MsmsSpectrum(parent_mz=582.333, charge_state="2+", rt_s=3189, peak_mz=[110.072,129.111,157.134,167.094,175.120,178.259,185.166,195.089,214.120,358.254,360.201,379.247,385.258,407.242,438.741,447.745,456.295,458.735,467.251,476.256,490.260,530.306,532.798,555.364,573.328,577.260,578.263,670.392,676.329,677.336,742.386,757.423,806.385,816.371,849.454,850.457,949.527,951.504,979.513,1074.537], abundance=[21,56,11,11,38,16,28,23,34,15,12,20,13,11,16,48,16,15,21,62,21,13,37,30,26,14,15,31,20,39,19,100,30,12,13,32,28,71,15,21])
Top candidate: VLGHSDVAPIR (secure, 99%)
Formula: C51H86N16O15
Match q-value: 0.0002
Protein's organism: Rhizobium etli
Measured neutral mass: 1162.651 Da
Identified fragments: immonium H at 110.072, int. GH-CO at 167.094, y1 at 175.120, a2 at 185.166, int. GH at 195.089, a4 at 379.247, y3 at 385.258, b4 at 407.242, y8^2+ at 447.745, y4 at 456.295, y9-H2O^2+ at 467.251, y9^2+ at 476.256, y10^2+ at 532.798, y5 at 555.364, precursor-H2O^2+ at 573.328, y6 at 670.392, y7 at 757.423, y9 at 951.504

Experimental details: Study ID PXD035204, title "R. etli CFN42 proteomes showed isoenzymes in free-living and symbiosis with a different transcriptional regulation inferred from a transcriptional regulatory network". The sample derives from Rhizobium etli CFN 42. Recorded for this sample: strain: CFN42; material: bacteroids from root nodules; setting: symbiosis with Phaseolus vulgaris; time: 18 days post-inoculation. Digestion enzyme: trypsin. Instrument: LTQ; fragmentation: HCD.